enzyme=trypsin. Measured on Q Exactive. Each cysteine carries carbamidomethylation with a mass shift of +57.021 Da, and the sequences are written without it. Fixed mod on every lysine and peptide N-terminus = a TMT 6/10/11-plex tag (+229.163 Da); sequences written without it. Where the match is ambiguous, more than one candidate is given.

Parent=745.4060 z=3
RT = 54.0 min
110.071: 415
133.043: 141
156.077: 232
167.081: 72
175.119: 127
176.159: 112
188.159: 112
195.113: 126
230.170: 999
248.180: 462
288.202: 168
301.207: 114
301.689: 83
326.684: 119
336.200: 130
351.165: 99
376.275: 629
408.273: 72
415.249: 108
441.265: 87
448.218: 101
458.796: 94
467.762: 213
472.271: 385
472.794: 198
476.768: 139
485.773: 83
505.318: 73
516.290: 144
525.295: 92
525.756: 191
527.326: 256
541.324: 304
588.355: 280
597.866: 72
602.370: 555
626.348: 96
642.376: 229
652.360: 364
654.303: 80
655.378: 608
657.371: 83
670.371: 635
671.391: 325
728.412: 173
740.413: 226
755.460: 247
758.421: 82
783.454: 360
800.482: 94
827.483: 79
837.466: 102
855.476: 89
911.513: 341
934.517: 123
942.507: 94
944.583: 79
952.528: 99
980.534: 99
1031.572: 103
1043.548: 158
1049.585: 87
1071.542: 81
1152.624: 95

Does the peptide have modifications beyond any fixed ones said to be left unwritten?
Yes. Modification entry: phosphorylation on S10.

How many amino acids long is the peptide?
Peptide length = 13 residues.

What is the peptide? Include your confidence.
VKEEHLDVAS[+79.9663]PDK
Probability correct: 0.99

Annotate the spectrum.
[(110.071, "Imm-H"), (230.170, "tag ion"), (376.275, "y1"), (408.273, "b3(2+)"), (472.794, "b4(2+)"), (541.324, "b5(2+)"), (588.355, "y3"), (597.866, "b6(2+)"), (655.378, "b7(2+)"), (657.371, "y4-H3PO4"), (728.412, "y5-H3PO4"), (827.483, "y6-H3PO4"), (942.507, "y7-H3PO4"), (944.583, "b4")]